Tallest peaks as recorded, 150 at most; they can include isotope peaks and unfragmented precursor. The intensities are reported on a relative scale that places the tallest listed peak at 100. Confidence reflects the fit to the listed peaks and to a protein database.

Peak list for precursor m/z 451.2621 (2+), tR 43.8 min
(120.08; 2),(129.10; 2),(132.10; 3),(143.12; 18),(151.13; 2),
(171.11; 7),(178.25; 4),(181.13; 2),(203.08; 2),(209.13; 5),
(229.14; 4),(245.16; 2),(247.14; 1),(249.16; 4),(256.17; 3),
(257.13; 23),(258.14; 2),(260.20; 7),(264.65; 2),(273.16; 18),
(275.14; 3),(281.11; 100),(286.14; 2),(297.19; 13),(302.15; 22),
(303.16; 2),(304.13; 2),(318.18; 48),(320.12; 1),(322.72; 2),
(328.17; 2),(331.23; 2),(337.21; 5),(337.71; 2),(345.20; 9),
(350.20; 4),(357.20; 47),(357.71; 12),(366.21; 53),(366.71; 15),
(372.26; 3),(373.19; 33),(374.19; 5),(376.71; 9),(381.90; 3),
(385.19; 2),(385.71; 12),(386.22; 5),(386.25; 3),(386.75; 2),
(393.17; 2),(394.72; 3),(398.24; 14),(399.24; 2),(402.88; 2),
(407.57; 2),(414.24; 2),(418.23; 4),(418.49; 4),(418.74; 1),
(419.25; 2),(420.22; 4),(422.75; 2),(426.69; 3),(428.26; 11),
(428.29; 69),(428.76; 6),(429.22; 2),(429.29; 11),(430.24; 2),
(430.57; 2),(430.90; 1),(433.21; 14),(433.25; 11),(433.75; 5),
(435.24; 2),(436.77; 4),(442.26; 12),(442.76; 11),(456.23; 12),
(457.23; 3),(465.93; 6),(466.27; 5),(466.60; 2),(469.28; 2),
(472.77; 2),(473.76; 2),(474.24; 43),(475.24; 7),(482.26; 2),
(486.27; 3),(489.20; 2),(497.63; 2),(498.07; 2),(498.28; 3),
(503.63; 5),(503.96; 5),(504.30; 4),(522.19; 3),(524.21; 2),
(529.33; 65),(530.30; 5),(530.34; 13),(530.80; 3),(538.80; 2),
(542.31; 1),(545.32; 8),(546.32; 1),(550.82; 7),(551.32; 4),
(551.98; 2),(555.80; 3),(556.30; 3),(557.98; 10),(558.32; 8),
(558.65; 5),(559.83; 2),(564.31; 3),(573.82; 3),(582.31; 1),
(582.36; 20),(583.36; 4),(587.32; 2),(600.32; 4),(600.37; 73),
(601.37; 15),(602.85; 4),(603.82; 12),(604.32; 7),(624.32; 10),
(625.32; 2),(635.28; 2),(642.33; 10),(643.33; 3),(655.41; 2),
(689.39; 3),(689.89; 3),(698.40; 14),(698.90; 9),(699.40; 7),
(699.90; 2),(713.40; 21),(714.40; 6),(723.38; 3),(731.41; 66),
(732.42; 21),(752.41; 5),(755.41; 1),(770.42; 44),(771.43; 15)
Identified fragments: 132.10: y(1) +L, 260.20: y(2) +K, 331.23: y(3) +A, 428.29: y(4) +P, 529.33: y(5) +T, 600.37: y(6) +A, 731.41: y(7) +M, 366.21: y(7)²⁺, 171.11: b(2) +GL, 302.15: b(3) +M, 373.19: b(4) +A, 474.24: b(5) +T, 642.33: b(7) +PA, 770.42: b(8) +K, 385.71: b(8)²⁺, 256.17: y(5)-H2O²⁺, 582.36: y(6)-H2O, 713.40: y(7)-H2O, 357.20: y(7)-H2O²⁺, 414.24: y(8)-NH3²⁺, 456.23: b(5)-H2O, 624.32: b(7)-H2O, 752.41: b(8)-H2O, 376.71: b(8)-H2O²⁺, 143.12: a(2), 345.20: a(4), 442.26: parent-H2O²⁺, 203.08: internal MA, 297.19: internal PAK, 304.13: internal MAT, 398.24: internal TPAK, 303.16: b(3) isotope, 357.71: y(7)-H2O²⁺ isotope, 366.71: y(7)²⁺ isotope, 374.19: b(4) isotope, 386.22: b(8)²⁺ isotope, 399.24: internal TPAK isotope, 429.29: y(4) isotope, 442.76: parent-H2O²⁺ isotope, 457.23: b(5)-H2O isotope, 475.24: b(5) isotope, 530.34: y(5) isotope, 583.36: y(6)-H2O isotope, 601.37: y(6) isotope, 625.32: b(7)-H2O isotope, 643.33: b(7) isotope, 714.40: y(7)-H2O isotope, 732.42: y(7) isotope, 771.43: b(8) isotope
Candidate sequences:
1. GLMATPAKL | 0.99
Modifications: none; Monoisotopic mass: 900.5103 Da; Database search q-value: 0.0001

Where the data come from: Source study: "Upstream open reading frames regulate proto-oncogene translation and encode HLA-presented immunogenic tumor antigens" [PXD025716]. Derived from Homo sapiens. Recorded for this sample: material: CD34-enriched hematopoietic progenitor cells from mobilized blood; clinical group: benign (no hematological malignancy); extract: HLA class I peptides (W6/32 immunoaffinity); method: nano-LC-MS/MS, Orbitrap Fusion Lumos, CID, positive. Enzyme: none (no digestion step). How were the ions fragmented? By CID.